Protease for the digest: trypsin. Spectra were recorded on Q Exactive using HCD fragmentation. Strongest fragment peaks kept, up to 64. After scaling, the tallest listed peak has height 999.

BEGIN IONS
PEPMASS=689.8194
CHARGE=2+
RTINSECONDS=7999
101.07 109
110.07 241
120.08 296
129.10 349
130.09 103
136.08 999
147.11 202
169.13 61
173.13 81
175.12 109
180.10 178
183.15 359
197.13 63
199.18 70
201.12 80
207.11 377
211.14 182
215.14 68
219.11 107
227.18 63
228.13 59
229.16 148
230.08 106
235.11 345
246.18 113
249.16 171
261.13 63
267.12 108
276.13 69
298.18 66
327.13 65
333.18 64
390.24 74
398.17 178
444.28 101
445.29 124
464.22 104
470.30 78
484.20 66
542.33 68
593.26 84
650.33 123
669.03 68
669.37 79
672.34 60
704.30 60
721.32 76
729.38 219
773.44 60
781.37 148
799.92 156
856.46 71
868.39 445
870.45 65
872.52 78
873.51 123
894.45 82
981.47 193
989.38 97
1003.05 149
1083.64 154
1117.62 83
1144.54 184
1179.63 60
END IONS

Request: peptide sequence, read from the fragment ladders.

The precursor's neutral mass is 1377.624 Da, given m/z 689.8194 and charge 2+.

For the y series, read from the C-terminus and start from water plus a proton (19.018):
y1 147.11: +128.09 = K
y 333.18: +186.07 = a mass that would fit W, or A + D, or E + G
y 464.22: +131.04 = M
y 593.26: +129.04 = E
y 721.32: +128.06 = Q
y 868.39: +147.07 = F
y 981.47: +113.08 = L/I
y 1144.54: +163.07 = Y
Delta mass, final y ion to intact peptide (MH+): 234.09 = a mass that would fit A + Y, or F + S

b series, read from the N-terminus, beginning at a proton (1.007):
b2 235.11: +234.10 = a mass that would fit A + Y, or F + S, or H + P
b3 398.17: +163.06 = Y

So far the sequence reads [234.10 Da]YLFQEM[186.07 Da]K, with masses in place of the unread parts. Any L could be I.

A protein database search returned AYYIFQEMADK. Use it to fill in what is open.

- AY: calculated 234.100, observed 234.10
- AD: calculated 186.064, observed 186.07
The peptide's calculated mass is 1377.627 Da.

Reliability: 0.99
Assigned peaks: y1 147.11, y3 333.18, y4 464.22, y5 593.26, y6 721.32, y7 868.39, y8 981.47, y9 1144.54, b2 235.11, b3 398.17, y1-H2O 129.10, y1-NH3 130.09, y6-NH3 704.30, a2 207.11, internal-FQ 276.13, internal-YY 327.13, imm. Q 101.07, imm. F 120.08, imm. Y 136.08